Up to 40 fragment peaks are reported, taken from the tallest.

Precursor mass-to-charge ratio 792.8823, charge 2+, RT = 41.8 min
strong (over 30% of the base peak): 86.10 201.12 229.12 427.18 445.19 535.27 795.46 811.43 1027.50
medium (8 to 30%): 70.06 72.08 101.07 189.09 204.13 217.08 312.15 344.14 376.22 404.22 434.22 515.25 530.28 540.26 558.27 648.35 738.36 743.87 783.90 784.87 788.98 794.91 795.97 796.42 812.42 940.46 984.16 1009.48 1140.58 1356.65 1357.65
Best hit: DIDTLSEYITETGK
Probability correct: 99%
Modifications: none | Formula: C68H109N15O28 | Cleavages seen: 10 of 13 | Source protein: Small ribosomal subunit protein bS18 (rpsR, G4T059) | Species: Methylotuvimicrobium alcaliphilum | Residues whose order the peaks leave open: D1-I2, E11-T12, G13-K14
Matched peaks: 86.10 -> immonium L/I | 201.12 -> a2 | 204.13 -> y2 | 229.12 -> b2 | 344.14 -> b3 | 427.18 -> b4-H2O | 434.22 -> y4 | 445.19 -> b4 | 530.28 -> a5 | 535.27 -> y5 | 540.26 -> b5-H2O | 558.27 -> b5 | 648.35 -> y6 | 811.43 -> y7 | 940.46 -> y8 | 1009.48 -> y9-H2O | 1027.50 -> y9 | 1140.58 -> y10 | 1356.65 -> y12 | 1357.65 -> y12 13C

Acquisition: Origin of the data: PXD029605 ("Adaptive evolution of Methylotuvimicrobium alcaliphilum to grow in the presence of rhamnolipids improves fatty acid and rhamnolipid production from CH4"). This one is from Methylotuvimicrobium alcaliphilum 20Z. Sample details: material: cells; medium: Pi medium with methane. The peptides result from digestion with trypsin. Instrument used: 6550 iFunnel Q-TOF LC/MS.